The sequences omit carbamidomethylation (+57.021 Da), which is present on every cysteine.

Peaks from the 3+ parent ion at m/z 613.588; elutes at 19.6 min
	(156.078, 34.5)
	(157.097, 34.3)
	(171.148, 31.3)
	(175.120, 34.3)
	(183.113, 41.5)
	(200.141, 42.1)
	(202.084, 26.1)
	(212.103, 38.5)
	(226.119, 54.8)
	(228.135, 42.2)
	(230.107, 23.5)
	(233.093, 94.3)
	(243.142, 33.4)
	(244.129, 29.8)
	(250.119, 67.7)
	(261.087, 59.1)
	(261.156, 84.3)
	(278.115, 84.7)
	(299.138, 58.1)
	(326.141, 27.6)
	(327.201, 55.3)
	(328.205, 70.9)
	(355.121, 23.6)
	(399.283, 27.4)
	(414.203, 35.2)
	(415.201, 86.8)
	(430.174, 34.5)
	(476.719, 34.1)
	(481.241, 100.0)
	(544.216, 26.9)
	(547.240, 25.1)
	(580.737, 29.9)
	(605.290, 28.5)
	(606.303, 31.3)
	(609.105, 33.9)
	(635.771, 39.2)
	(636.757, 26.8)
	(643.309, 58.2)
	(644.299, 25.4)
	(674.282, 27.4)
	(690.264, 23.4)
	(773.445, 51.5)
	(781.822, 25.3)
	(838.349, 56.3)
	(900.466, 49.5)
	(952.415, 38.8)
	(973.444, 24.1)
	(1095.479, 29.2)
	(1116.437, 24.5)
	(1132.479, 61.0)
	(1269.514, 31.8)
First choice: YNYEHYENNMGYNK
Assignment confidence: 0.90
Molecular formula: C81H107N21O27S | Cleavages seen: 5 of 13 | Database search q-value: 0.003 | Neutral mass: 1837.742 Da | Residues whose order the peaks leave open: Y3-H5, Y6-M10, G11-Y12, N13-K14
Assignments:
244.129 → y2-17
250.119 → a2
261.087 → b2-17
261.156 → y2
278.115 → b2
430.174 → internal YEH
481.241 → y4
544.216 → internal NYEH
690.264 → b5-17
838.349 → y13^2
1132.479 → y9

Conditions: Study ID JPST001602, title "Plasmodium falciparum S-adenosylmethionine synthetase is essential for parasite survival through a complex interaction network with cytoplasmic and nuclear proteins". The sample: organism: Plasmodium falciparum; strain: NF54; extract: streptavidin pull-down of biotinylated proteins; method: nanoLC-MS/MS Orbitrap Exploris 480 DDA positive mode. Digest: trypsin. Fragmentation was done with HCD.